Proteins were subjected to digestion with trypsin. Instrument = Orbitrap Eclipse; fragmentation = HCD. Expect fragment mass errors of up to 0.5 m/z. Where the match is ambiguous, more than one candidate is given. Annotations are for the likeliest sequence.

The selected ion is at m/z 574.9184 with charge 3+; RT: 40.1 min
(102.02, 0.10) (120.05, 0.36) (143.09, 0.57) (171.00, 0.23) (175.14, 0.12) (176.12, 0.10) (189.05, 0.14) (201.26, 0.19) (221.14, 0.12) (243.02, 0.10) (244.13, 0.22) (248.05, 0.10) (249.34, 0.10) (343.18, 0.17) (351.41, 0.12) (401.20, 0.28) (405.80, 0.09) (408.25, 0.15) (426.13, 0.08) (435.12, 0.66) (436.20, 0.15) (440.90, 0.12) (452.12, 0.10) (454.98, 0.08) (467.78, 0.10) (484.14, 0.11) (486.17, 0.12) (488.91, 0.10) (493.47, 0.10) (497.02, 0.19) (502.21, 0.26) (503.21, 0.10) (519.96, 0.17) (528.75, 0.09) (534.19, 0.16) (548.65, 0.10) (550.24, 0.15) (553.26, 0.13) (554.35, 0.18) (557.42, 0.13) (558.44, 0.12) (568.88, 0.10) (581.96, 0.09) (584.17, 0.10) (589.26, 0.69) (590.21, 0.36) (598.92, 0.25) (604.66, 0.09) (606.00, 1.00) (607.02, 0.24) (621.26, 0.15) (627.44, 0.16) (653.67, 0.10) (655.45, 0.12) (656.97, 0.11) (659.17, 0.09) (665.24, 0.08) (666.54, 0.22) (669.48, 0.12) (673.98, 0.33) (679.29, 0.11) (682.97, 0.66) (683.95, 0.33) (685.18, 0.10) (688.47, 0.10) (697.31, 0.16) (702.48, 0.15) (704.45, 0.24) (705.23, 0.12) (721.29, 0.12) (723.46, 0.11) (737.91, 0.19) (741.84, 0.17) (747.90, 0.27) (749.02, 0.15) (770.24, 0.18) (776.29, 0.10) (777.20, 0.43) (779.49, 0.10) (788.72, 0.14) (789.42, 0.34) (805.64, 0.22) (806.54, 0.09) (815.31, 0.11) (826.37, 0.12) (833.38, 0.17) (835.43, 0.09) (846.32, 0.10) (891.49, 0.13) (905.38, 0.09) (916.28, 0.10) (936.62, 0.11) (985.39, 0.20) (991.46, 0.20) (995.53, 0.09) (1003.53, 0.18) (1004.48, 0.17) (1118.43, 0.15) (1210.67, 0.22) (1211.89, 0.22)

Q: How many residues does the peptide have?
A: The peptide is 15 residues long.

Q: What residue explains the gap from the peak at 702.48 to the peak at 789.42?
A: A difference of 86.94 is observed; it matches serine (S), residue mass 87.03.

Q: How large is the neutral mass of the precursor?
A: The m/z less the proton mass (1.00728), all multiplied by 3, is 1721.733 Da.

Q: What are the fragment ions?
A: 589.26 y5; 120.05 imm. F; 590.21 y5 13C; 789.42 y7; 401.20 y3; 502.21 y4; 201.26 y3(2+); 702.48 y6; 175.14 y1; 467.78 b8(2+); 503.21 y4 13C; 248.05 a2; 916.28 b8-18

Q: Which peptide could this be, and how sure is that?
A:
#1 C[Carbamidomethyl]DADHSFTSLSTPER - near certain, 99%

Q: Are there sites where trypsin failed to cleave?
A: None.

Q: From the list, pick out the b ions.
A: b8.

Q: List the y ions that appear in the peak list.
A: y1, y3, y4, y5, y6 and y7.

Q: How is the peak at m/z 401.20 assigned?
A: The signal at m/z 401.20 is annotated y3: the last 3 residues (PER), charge 1+.